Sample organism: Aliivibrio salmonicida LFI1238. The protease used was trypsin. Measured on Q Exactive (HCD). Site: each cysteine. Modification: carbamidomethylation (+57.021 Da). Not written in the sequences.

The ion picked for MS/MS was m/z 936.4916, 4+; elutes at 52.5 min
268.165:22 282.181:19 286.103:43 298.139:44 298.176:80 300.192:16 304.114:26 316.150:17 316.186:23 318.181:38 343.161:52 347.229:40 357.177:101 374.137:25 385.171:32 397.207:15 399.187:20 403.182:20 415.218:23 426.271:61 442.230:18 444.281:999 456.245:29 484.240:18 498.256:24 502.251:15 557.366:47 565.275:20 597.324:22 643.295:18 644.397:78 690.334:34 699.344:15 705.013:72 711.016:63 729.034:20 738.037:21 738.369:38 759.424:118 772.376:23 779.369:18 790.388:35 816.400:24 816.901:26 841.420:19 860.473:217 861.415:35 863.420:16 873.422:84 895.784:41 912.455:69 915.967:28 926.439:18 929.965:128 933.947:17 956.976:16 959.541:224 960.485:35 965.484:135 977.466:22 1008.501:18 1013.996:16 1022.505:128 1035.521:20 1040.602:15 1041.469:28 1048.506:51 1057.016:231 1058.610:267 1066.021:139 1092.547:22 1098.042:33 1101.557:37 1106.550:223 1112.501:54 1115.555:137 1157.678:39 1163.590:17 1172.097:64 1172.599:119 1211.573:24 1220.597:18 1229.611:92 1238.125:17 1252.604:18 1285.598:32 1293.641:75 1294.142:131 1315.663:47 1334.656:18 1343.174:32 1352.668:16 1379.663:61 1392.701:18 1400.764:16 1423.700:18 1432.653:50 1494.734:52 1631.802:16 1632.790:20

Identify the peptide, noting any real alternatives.
* VFAYATHAVFSGTAAHNIANSVIDQVVVTDSIPLSK [99%]

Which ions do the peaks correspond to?
347.229 y3+, 444.281 y4+, 557.366 y5+, 644.397 y6+, 759.424 y7+, 860.473 y8+, 959.541 y9+, 1058.610 y10+, 1157.678 y11+, 1400.764 y13+, 318.181 b3+, 790.388 b7+, 960.485 b9+, 1352.668 b13+, 1423.700 b14+, 1494.734 b15+, 1631.802 b16+, 816.400 b16++, 873.422 b17++, 929.965 b18++, 965.484 b19++, 1022.505 b20++, 1066.021 b21++, 711.016 b21+++, 1115.555 b22++, 1172.097 b23++, 1229.611 b24++, 1293.641 b25++, 1343.174 b26++, 895.784 b26+++, 1392.701 b27++, 426.271 y4-H2O+, 1040.602 y10-H2O+, 772.376 b7-H2O+, 1334.656 b13-H2O+, 956.976 b19-NH3++, 1013.996 b20-NH3++, 1057.016 b21-H2O++, 1106.550 b22-H2O++, 1163.590 b23-NH3++, 1220.597 b24-H2O++, 282.181 int(SVI-H2O), 286.103 int(TDS-H2O), 298.139 int(VTD-H2O), 298.176 int(SIP), 300.192 int(SVI), 304.114 int(TDS), 316.150 int(VTD), 343.161 int(DQV), 357.177 int(IDQ), 403.182 int(VTDS), 415.218 int(SVID), 442.230 int(DQVV), 456.245 int(VIDQ), 816.901 b16++ M+1, 1172.599 b23++ M+1, 1294.142 b25++ M+1

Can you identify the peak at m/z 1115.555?
The ion at m/z 1115.555 is b22++, corresponding to the first 22 residues (VFAYATHAVFSGTAAHNIANSV), charge 2+.